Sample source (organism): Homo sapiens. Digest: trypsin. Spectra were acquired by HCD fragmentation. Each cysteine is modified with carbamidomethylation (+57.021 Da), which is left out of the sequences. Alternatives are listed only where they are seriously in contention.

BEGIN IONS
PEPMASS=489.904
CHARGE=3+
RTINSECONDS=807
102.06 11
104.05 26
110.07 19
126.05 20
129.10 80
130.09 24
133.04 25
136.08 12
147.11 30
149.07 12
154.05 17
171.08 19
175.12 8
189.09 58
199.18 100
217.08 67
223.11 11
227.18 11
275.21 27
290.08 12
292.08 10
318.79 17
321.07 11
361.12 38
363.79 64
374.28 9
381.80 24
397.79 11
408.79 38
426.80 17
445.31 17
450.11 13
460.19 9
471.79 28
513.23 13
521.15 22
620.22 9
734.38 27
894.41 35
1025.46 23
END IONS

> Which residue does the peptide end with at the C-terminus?
The residue is lysine (K).

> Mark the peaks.
199.18 (a2), 129.10 (y1-H2O), 361.12 (int CEA), 894.41 (y7), 147.11 (y1), 275.21 (y2), 734.38 (y6), 104.05 (imm. M), 133.04 (imm. C(cam)), 130.09 (y1-NH3), 1025.46 (y8), 521.15 (int CCEA), 445.31 (y4), 513.23 (y8 2+), 450.11 (int CCE), 102.06 (imm. E), 227.18 (b2), 460.19 (int CEAV), 374.28 (y3)

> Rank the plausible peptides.
- LISEMCCEAVKK (99%)

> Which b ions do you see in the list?
b2.

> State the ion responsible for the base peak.
The signal at m/z 199.18 is annotated a2: the first 2 residues (LI), charge 1+, minus CO.